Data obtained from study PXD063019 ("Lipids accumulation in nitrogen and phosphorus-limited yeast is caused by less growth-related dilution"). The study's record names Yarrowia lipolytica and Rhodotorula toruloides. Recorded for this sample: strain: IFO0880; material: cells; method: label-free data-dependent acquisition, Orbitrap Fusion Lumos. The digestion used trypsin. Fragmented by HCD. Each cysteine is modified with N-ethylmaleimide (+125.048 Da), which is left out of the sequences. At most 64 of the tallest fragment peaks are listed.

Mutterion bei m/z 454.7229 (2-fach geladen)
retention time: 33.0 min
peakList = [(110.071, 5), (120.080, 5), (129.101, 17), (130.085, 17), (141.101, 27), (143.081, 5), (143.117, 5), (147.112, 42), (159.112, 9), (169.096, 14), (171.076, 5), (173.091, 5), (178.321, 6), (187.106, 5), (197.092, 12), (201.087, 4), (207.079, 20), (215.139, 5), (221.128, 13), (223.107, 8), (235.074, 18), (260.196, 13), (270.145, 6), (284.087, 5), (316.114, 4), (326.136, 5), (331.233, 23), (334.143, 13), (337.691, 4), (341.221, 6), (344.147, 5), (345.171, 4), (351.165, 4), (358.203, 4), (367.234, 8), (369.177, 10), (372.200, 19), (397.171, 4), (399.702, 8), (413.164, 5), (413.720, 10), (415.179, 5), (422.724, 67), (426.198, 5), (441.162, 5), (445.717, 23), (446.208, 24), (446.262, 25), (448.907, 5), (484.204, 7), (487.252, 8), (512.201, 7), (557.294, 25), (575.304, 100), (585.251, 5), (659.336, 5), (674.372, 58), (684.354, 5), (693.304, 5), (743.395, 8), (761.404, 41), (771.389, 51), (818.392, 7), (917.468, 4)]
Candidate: M[+15.9949]SVEDALK (prob. 99%)
Chemical formula: C37H65N9O15S
Precursor mass error: -0.9 ppm
Intensity explained: 69%
Cleavages seen: 7 of 7
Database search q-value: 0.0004
Measured neutral mass: 907.431 Da
Ion assignments: y1 (147.112), y2 (260.196), y3 (331.233), y4 (446.262), y5 (575.304), y6 (674.372), y6^2 (337.691), y7 (761.404), b2 (235.074), b3 (334.143), y1-H2O (129.101), y1-NH3 (130.085), y5-H2O (557.294), y7-H2O (743.395), y7-H2O^2 (372.200), b2-CH4SO (171.076), b3-CH4SO (270.145), b6-CH4SO (585.251), a2 (207.079), prec-CH4SO^2 (422.724), prec-H2O^2 (445.717), prec-NH3^2 (446.208), SV-CO internal (159.112), SV-H2O internal (169.096), SV internal (187.106), EDA internal (316.114), VED-H2O internal (326.136), VED internal (344.147), VEDA internal (415.179)